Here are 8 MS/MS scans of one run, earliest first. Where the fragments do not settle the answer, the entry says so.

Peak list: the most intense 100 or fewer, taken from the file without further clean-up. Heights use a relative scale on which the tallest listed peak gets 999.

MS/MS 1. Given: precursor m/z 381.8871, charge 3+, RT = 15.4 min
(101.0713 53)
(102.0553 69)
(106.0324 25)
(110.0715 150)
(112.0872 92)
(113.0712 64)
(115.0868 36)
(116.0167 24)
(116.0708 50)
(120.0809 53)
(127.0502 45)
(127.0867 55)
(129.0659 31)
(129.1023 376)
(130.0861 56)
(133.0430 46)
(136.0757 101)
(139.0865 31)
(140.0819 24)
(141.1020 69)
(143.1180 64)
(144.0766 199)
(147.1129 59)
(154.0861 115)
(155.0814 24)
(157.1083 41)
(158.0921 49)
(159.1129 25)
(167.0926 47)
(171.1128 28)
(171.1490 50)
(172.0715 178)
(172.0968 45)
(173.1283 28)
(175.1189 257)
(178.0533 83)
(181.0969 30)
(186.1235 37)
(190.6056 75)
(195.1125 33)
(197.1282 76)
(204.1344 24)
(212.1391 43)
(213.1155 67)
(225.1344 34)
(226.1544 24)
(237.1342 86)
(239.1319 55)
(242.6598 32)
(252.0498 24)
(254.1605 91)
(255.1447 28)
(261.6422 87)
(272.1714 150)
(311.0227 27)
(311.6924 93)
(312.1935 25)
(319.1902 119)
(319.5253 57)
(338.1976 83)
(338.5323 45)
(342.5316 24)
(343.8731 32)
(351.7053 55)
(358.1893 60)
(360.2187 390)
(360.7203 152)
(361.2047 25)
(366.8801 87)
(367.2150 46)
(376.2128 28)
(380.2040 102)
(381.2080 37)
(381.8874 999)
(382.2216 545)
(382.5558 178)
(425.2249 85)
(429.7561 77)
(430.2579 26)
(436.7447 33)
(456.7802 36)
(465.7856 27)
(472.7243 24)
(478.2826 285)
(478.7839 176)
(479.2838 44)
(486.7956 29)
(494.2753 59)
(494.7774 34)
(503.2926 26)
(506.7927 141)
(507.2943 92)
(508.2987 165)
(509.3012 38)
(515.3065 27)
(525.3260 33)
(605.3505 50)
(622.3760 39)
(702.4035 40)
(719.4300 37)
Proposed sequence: (+57.02)-GGPRPPPRPR, highly likely
Peaks accounted for:
381.8874  prec^3+
382.2216  prec^3+ M+1
360.2187  y6^2+
478.2826  y8-NH3^2+
175.1189  y1
144.0766  a2
172.0715  b2
382.5558  prec^3+ M+2
478.7839  y8-NH3^2+ M+1
508.2987  y4-NH3
360.7203  y6^2+ M+1
272.1714  y2
506.7927  y9-NH3^2+
311.6924  y5^2+
507.2943  y9-NH3^2+ M+1
112.0872  R-NH3 immonium
254.1605  y2-H2O
261.6422  b5^2+
425.2249  b4
429.7561  y7-NH3^2+
213.1155  b4^2+
351.7053  y6-NH3^2+
127.0867  int(GP-CO)
605.3505  y5-NH3
158.0921  y1-NH3
479.2838  y8-NH3^2+ M+2
157.1083  y1-H2O
702.4035  y6-NH3
622.3760  y5
509.3012  y4-NH3 M+1
719.4300  y6
436.7447  b8^2+
525.3260  y4
195.1125  int(PP)
343.8731  y9^3+
486.7956  y8^2+
376.2128  prec-NH3^3+
255.1447  y2-NH3
515.3065  y9^2+
430.2579  y7-NH3^2+ M+1
312.1935  y5^2+ M+1
155.0814  int(GP)

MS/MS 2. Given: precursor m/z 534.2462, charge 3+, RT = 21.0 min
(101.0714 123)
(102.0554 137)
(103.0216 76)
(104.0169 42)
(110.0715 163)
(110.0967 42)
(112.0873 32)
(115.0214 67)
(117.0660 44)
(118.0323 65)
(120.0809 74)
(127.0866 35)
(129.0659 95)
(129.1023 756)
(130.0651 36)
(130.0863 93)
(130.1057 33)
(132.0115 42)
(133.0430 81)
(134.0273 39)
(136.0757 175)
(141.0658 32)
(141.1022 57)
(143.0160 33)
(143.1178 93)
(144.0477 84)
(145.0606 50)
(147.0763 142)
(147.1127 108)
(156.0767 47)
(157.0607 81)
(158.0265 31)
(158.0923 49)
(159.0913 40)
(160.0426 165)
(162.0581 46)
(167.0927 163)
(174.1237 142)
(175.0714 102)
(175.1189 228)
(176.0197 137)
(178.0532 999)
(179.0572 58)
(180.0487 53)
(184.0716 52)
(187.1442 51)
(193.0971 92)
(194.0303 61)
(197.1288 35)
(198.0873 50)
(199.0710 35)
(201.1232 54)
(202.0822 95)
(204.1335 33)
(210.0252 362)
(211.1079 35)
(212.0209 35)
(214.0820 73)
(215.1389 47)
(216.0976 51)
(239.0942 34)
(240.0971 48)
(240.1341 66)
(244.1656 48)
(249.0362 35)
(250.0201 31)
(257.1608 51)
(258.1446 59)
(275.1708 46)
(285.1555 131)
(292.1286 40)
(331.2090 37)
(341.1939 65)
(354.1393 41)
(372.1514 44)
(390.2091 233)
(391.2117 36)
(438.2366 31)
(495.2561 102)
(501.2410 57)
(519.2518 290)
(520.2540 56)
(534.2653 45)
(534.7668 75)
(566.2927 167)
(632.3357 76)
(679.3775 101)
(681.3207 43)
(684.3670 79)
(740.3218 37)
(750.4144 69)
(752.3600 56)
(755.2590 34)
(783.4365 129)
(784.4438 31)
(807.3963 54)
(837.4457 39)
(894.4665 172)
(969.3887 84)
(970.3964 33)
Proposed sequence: TIH(+57.02)DTDNDLESQR, more likely than not; (+57.02)-TIHDTDNDLESQR, less likely
Peaks accounted for (best match):
519.2518  y4
390.2091  y3
175.1189  y1
110.0715  H immonium
102.0554  E immonium
101.0714  Q immonium
969.3887  b8
632.3357  y5
501.2410  y4-H2O
520.2540  y4 M+1
187.1442  a2
158.0923  y1-NH3
215.1389  b2
740.3218  b6
391.2117  y3 M+1
197.1288  b2-H2O
970.3964  b8 M+1
112.0873  R-NH3 immonium

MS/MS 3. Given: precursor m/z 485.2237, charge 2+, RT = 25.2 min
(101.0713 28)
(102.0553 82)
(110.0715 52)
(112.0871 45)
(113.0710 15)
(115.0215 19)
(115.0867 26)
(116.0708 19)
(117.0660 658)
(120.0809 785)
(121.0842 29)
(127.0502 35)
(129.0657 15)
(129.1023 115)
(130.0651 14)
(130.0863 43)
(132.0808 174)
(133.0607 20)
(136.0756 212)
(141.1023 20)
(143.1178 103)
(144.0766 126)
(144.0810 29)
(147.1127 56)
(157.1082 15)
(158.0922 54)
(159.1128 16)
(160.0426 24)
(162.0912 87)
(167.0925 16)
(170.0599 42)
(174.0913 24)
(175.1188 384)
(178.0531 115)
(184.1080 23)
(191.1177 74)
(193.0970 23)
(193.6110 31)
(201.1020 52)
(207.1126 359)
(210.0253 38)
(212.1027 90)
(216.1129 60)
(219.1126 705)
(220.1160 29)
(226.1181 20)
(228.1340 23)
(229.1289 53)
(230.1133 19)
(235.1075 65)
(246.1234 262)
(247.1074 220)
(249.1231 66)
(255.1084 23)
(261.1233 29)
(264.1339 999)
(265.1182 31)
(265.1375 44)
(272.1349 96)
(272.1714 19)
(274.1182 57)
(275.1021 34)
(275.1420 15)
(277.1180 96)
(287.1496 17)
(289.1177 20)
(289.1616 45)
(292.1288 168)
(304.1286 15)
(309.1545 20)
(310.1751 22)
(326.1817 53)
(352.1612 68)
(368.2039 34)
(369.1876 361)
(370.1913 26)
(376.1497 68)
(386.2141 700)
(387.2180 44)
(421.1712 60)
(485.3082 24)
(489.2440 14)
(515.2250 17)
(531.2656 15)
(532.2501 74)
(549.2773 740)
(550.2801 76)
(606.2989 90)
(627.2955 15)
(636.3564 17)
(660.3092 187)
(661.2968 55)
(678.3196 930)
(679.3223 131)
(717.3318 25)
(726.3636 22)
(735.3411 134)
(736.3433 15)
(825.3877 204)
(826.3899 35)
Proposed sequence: (+57.02)-SFEYPNR, highly likely
Peaks accounted for:
264.1339  a2
678.3196  y5
120.0809  F immonium
549.2773  y4
386.2141  y3
117.0660  a1
175.1188  y1
369.1876  y3-NH3
136.0756  Y immonium
825.3877  y6
660.3092  y5-H2O
292.1288  b2
679.3223  y5 M+1
272.1349  y2-NH3
277.1180  int(FE)
212.1027  int(PN)
102.0553  E immonium
550.2801  y4 M+1
532.2501  y4-NH3
249.1231  int(FE-CO)
421.1712  b3
274.1182  b2-H2O
661.2968  y5-NH3
158.0922  y1-NH3
112.0871  R-NH3 immonium
289.1616  y2
265.1375  a2 M+1
387.2180  y3 M+1
826.3899  y6 M+1
368.2039  y3-H2O
121.0842  F immonium M+1
261.1233  int(YP)
370.1913  y3-NH3 M+1
184.1080  int(PN-CO)
531.2656  y4-H2O
157.1082  y1-H2O
275.1420  y4^2+

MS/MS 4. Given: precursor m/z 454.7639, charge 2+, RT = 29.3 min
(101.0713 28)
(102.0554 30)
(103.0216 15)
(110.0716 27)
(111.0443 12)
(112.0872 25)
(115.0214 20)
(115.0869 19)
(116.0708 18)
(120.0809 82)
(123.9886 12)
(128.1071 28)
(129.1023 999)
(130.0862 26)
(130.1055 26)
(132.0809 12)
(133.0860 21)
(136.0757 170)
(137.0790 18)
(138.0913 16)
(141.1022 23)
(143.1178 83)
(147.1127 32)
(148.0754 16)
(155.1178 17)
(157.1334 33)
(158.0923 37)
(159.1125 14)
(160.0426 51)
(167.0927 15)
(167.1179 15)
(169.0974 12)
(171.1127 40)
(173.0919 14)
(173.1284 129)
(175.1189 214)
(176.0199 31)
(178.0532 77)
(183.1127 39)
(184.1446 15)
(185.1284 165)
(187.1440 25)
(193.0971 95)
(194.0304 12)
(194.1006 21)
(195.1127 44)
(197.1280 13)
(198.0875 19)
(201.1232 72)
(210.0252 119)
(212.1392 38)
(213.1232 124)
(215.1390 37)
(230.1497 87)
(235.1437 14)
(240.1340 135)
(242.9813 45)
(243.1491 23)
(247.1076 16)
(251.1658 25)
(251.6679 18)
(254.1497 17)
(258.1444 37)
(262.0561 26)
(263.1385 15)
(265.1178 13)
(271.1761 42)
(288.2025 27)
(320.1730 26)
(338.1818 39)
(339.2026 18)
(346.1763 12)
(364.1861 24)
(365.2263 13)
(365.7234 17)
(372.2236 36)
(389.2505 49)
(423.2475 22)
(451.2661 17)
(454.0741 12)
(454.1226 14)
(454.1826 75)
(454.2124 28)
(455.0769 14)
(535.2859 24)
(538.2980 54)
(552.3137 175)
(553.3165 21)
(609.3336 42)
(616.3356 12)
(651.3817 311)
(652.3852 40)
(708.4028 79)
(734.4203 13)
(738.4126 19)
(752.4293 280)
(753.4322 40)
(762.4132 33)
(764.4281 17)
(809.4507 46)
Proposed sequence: (+57.02)-VTVYTLR, more likely than not
Peaks accounted for:
129.1023  a1
651.3817  y5
752.4293  y6
175.1189  y1
552.3137  y4
136.0757  Y immonium
240.1340  b2-H2O
173.1284  int(TV-CO)
230.1497  a2
201.1232  int(TV)
389.2505  y3
271.1761  y2-NH3
652.3852  y5 M+1
753.4322  y6 M+1
183.1127  int(TV-H2O)
158.0923  y1-NH3
258.1444  b2
215.1390  int(TL)
372.2236  y3-NH3
288.2025  y2
130.1055  a1 M+1
112.0872  R-NH3 immonium
187.1440  int(TL-CO)
535.2859  y4-NH3
364.1861  int(TVY)
553.3165  y4 M+1
339.2026  b3-H2O
137.0790  Y immonium M+1
247.1076  int(YT-H2O)
263.1385  int(VY)
235.1437  int(VY-CO)
197.1280  int(TL-H2O)
265.1178  int(YT)
346.1763  int(TVY-H2O)

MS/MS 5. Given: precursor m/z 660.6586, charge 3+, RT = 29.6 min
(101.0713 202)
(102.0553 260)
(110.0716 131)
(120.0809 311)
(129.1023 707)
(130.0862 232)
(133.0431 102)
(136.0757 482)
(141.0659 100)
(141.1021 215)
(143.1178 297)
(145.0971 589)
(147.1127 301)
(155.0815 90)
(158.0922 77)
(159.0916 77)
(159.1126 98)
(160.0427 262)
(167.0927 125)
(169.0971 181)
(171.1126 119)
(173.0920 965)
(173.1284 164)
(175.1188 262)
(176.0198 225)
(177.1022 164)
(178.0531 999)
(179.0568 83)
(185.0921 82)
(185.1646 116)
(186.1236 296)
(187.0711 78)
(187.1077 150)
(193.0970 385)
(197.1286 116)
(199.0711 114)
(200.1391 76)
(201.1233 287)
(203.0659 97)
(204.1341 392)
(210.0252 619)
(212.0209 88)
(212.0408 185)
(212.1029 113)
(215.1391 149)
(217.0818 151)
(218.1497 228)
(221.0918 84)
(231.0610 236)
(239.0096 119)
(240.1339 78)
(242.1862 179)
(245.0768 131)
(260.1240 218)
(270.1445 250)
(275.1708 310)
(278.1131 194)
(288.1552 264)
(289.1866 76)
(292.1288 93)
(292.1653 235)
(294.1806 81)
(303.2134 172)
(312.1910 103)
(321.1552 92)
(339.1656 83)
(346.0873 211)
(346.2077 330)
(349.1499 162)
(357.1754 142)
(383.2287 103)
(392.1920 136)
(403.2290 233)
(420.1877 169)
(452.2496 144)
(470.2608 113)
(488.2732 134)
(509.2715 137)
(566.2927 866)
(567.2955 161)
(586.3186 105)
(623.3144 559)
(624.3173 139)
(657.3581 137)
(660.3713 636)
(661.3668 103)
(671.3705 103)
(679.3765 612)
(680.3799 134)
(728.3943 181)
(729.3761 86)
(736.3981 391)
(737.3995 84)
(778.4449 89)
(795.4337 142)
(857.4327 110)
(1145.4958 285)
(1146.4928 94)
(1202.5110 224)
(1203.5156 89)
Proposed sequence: TAIK(+57.02)DAAEDDDVIGYGAAK, less likely; TAIKD(+57.02)AAEDDDVIGYGAAK, less likely; (+57.02)-TAIKDAAEDDDVIGYGAAK, less likely
Peaks accounted for (best match):
173.0920  b2
566.2927  y6
129.1023  y1-H2O
679.3765  y7
145.0971  y3^2+
136.0757  Y immonium
346.2077  y4
147.1127  y1
201.1233  y2-NH3
102.0553  E immonium
130.0862  y1-NH3
218.1497  y2
1202.5110  b11
346.0873  int(DDD)
278.1131  int(GYG)
728.3943  b7
349.1499  int(GYGA)
567.2955  y6 M+1
657.3581  b6
509.2715  y5
680.3799  y7 M+1
857.4327  b8
586.3186  b5
292.1288  int(YGA)
155.0815  b2-H2O
778.4449  y8
1203.5156  b11 M+1
289.1866  y3
200.1391  y2-H2O

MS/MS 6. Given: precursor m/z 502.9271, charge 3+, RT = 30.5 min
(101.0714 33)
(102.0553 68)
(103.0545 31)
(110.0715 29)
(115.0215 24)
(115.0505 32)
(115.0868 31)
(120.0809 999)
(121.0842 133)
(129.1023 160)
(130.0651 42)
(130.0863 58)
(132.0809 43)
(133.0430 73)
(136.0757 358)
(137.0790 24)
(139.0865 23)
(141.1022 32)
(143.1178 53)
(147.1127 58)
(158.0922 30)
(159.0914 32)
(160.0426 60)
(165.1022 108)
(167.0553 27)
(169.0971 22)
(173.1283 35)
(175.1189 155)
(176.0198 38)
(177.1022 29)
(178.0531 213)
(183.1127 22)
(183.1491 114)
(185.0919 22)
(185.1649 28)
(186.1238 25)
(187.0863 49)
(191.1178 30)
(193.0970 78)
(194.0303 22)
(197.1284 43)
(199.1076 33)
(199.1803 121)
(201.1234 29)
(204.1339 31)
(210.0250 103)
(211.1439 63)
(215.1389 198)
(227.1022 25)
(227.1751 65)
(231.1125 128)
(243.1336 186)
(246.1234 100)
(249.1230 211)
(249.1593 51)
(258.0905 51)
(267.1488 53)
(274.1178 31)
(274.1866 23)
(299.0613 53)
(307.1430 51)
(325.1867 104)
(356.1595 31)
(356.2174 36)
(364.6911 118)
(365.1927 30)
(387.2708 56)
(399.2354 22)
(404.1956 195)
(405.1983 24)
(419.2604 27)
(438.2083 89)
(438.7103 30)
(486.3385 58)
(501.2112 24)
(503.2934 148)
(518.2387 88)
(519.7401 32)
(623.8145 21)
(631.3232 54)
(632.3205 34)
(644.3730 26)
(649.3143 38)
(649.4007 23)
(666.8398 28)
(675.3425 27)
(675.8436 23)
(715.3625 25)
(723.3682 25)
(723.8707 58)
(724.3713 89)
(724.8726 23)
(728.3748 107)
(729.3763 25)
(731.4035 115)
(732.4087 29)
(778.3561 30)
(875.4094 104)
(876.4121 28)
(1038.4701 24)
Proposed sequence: LEIIYPEDDSK(+57.02)K, more likely than not
Peaks accounted for:
136.0757  Y immonium
215.1389  a2
243.1336  b2
129.1023  y1-H2O
875.4094  y7
438.2083  y7^2+
102.0553  E immonium
147.1127  y1
130.0863  y1-NH3
649.3143  y5
356.2174  b3
519.7401  y8^2+
438.7103  y7^2+ M+1
778.3561  y6
876.4121  y7 M+1
419.2604  y3
1038.4701  y8
137.0790  Y immonium M+1
623.8145  y10-H2O^2+

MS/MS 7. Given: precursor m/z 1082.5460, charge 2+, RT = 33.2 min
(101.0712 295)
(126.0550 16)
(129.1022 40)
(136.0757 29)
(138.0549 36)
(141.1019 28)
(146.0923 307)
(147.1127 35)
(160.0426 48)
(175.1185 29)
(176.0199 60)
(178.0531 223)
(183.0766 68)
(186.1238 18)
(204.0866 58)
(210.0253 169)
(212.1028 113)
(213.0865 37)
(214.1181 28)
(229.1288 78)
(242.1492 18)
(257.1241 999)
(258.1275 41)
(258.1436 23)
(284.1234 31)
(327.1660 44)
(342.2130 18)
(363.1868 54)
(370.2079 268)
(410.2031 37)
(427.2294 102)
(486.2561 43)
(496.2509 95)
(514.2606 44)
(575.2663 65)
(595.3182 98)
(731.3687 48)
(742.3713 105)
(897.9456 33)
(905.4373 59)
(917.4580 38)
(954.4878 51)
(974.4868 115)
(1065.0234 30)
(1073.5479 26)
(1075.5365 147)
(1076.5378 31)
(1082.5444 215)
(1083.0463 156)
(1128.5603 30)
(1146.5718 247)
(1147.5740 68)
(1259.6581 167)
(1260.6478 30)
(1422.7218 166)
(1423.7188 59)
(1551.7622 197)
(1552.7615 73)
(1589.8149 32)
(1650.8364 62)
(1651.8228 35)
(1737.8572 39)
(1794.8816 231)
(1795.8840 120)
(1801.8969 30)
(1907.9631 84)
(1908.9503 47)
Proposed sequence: (+57.02)-AQIGSVEYLATGSVRPDSEK, more likely than not
Peaks accounted for:
257.1241  b2
101.0712  a1
370.2079  b3
1146.5718  y11
1794.8816  y17
1082.5444  prec^2+
1551.7622  y14
1259.6581  y12
1422.7218  y13
1083.0463  prec^2+ M+1
1075.5365  y10
1795.8840  y17 M+1
974.4868  y9
742.3713  b7
427.2294  b4
595.3182  b6-H2O
496.2509  b5-H2O
1907.9631  y18
229.1288  a2
1552.7615  y14 M+1
1147.5740  y11 M+1
575.2663  y5
1650.8364  y15
1423.7188  y13 M+1
905.4373  b8
363.1868  y3
954.4878  y18^2+
731.3687  y6
1908.9503  y18 M+1
514.2606  b5
258.1275  b2 M+1
129.1022  y1-H2O
1737.8572  y16
213.0865  int(PD)
410.2031  b4-NH3
147.1127  y1
897.9456  y17^2+
1589.8149  b15
1076.5378  y10 M+1
1128.5603  y11-H2O
1801.8969  b17
136.0757  Y immonium
1073.5479  prec-H2O^2+
258.1436  y2-H2O
342.2130  a3
242.1492  int(QI)

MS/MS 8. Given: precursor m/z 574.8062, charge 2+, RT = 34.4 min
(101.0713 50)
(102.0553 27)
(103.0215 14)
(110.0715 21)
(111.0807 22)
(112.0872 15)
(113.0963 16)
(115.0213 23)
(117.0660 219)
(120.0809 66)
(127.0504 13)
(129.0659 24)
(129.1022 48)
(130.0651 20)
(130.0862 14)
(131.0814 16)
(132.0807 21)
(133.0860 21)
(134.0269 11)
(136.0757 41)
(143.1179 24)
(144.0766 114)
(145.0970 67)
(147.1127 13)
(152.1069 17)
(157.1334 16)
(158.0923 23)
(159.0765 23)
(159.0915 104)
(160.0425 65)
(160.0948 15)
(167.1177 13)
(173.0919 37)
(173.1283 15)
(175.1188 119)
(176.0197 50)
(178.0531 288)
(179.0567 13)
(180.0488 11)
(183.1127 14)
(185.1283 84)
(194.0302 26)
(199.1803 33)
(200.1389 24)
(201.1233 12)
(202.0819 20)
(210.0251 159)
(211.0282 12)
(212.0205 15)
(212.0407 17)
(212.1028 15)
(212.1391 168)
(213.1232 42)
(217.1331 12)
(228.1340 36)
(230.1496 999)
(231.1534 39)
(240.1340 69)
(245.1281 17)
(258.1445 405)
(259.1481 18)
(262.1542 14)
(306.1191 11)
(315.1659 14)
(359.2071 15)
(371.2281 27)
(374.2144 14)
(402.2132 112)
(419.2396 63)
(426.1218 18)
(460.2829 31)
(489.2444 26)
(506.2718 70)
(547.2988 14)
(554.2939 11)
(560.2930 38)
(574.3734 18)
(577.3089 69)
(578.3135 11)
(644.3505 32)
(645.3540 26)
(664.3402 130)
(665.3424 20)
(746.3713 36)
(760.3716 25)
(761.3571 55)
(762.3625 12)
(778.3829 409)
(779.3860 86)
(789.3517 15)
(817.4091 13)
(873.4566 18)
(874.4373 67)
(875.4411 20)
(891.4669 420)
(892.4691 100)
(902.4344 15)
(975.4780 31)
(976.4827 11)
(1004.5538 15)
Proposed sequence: (+57.02)-SLINSASPFR, more likely than not
Peaks accounted for:
230.1496  a2
891.4669  y8
778.3829  y7
258.1445  b2
117.0660  a1
664.3402  y6
175.1188  y1
402.2132  y3-NH3
892.4691  y8 M+1
779.3860  y7 M+1
506.2718  y4
240.1340  b2-H2O
577.3089  y5
874.4373  y8-NH3
120.0809  F immonium
419.2396  y3
761.3571  y7-NH3
231.1534  a2 M+1
228.1340  int(IN)
371.2281  b3
489.2444  y4-NH3
760.3716  y7-H2O
200.1389  int(IN-CO)
159.0765  int(SA)
158.0923  y1-NH3
665.3424  y6 M+1
875.4411  y8-NH3 M+1
202.0819  int(NS)
873.4566  y8-H2O
259.1481  b2 M+1
245.1281  int(PF)
131.0814  int(SA-CO)
1004.5538  y9
112.0872  R-NH3 immonium
315.1659  int(INS)
217.1331  int(PF-CO)
762.3625  y7-NH3 M+1
554.2939  b5-H2O
578.3135  y5 M+1

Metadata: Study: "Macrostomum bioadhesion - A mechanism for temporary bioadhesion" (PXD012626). The specimen is from Macrostomum lignano. Proteins were subjected to digestion with trypsin. Instrument: Q Exactive, HCD.